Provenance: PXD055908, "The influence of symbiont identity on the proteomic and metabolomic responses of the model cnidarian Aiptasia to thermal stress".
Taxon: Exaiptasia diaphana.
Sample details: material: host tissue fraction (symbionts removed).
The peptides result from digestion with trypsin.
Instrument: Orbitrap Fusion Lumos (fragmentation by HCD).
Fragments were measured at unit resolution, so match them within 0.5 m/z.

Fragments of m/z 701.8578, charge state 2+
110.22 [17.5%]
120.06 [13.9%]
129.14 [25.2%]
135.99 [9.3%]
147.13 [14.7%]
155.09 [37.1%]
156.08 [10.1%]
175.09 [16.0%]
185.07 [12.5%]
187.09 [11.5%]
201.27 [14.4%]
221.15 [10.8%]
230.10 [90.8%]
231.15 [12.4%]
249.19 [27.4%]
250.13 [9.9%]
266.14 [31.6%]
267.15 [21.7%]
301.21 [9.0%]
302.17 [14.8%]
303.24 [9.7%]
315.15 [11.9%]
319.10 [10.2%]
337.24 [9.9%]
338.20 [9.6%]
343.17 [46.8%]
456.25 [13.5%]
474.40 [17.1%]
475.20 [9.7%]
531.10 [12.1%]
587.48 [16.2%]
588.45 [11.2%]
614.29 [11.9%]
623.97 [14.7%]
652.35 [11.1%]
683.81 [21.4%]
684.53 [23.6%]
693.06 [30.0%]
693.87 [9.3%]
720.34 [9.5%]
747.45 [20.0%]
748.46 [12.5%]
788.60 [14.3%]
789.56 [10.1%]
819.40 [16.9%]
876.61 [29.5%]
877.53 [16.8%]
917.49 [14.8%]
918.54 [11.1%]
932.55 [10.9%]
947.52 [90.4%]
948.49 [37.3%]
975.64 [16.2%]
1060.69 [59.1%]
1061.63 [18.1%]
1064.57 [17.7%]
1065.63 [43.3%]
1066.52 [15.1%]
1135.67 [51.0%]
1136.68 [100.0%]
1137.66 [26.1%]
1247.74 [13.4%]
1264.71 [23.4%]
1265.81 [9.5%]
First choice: DNIIAEC(cam)NAVRK
Match confidence: firm, 99%
Matched intensity: 41%
Bond coverage: 7 of 11
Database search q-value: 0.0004
From protein: ILEI/PANDER domain-containing protein (A0A913XWV2)
Residues: 335-346
Residues the ladder does not order: D1-N2, C7-V10
Labelled peaks: 129.14 is y1-H2O+; 147.13 is y1+; 230.10 is b2+; 303.24 is y2+; 315.15 is a3+; 343.17 is b3+; 456.25 is b4+; 474.40 is y8++; 531.10 is y9++; 587.48 is y5+ or y10++; 693.06 is precursor-H2O++; 747.45 is y6+; 748.46 is y6+ iso1; 876.61 is y7+; 877.53 is y7+ iso1; 947.52 is y8+; 948.49 is y8+ iso1; 1060.69 is y9+; 1061.63 is y9+ iso1